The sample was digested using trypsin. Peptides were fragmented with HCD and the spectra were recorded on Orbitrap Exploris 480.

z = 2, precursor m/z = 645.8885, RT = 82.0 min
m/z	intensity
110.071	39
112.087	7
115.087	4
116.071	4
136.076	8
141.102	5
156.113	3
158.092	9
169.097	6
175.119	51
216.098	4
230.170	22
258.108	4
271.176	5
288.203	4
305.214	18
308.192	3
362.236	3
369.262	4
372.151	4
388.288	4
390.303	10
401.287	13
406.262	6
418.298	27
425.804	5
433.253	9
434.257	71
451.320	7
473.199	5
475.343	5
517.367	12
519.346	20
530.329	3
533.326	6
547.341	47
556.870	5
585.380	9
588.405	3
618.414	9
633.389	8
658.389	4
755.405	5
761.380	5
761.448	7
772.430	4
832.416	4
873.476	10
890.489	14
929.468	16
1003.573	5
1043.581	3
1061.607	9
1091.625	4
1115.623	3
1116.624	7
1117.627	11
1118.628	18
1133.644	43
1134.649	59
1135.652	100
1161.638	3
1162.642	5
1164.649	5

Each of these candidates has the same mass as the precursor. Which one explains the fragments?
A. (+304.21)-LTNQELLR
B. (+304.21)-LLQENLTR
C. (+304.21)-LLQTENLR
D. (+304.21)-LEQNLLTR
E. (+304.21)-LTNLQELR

Option A. The counts of b and y ions that match are 13 for A, 3 for B, 5 for C, 4 for D and 9 for E.

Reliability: 99%
Ion assignments:
175.119  y1
288.203  y2
401.287  y3
530.329  y4
658.389  y5
772.430  y6
873.476  y7
418.298  b1
519.346  b2
633.389  b3
761.448  b4
890.489  b5
1003.573  b6
158.092  y1-NH3
271.176  y2-NH3
755.405  y6-NH3
390.303  a1
372.151  int. NQE
473.199  int. TNQE
112.087  imm R-NH3
305.214  intact tag